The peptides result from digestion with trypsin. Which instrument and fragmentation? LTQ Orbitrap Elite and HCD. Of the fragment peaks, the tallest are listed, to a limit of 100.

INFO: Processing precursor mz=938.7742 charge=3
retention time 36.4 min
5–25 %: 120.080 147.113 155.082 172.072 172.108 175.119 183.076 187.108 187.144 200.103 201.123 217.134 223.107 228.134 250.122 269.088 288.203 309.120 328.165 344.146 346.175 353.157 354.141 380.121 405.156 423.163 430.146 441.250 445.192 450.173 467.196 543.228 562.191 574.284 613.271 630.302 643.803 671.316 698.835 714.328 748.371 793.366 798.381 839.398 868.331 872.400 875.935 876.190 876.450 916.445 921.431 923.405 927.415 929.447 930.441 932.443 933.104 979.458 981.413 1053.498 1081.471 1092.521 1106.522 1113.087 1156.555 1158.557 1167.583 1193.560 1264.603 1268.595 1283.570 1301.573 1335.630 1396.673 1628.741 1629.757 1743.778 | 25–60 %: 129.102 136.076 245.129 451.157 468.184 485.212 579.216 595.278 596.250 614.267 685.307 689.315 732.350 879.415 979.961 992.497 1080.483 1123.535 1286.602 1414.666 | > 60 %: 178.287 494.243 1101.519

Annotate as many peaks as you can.
- 147.113: y1
- 250.122: y2
- 494.243: y4
- 732.350: y6
- 879.415: y7
- 992.497: y8
- 1123.535: y9
- 1286.602: y10
- 643.803: y10^2
- 1414.666: y11
- 1628.741: y13
- 1743.778: y14
- 872.400: y14^2
- 979.458: y16^2
- 1101.519: y18^2
- 200.103: b2
- 485.212: b5
- 613.271: b6
- 1301.573: b12
- 129.102: y1-H2O
- 714.328: y6-H2O
- 1106.522: y9-NH3
- 1268.595: y10-H2O
- 1396.673: y11-H2O
- 698.835: y11-H2O^2
- 748.371: y12-H2O^2
- 1092.521: y18-H2O^2
- 1156.555: y19-H2O^2
- 183.076: b2-NH3
- 353.157: b4-H2O
- 354.141: b4-NH3
- 467.196: b5-H2O
- 468.184: b5-NH3
- 596.250: b6-NH3
- 1053.498: b10-H2O
- 1283.570: b12-H2O
- 172.108: a2
- 933.104: precursor-NH3^3
- 172.072: internal GN
- 217.134: internal PF-CO
- 228.134: internal VQ
- 245.129: internal PF
- 328.165: internal PFT-H2O
- 344.146: internal LDD
- 346.175: internal PFT
- 445.192: internal TLDD
- 574.284: internal PFTLD
- 689.315: internal PFTLDD
- 120.080: F immonium
- 136.076: Y immonium
- 979.961: y16^2 M+1
- 1629.757: y13 M+1

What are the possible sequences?
1. QAGNNQPFTLDDVQYMIFHTPFCK | 99%

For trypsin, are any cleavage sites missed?
None.

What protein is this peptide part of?
Hydroxymethylglutaryl-CoA synthase, mitochondrial (Hmgcs2, P54869), residues 283 to 306.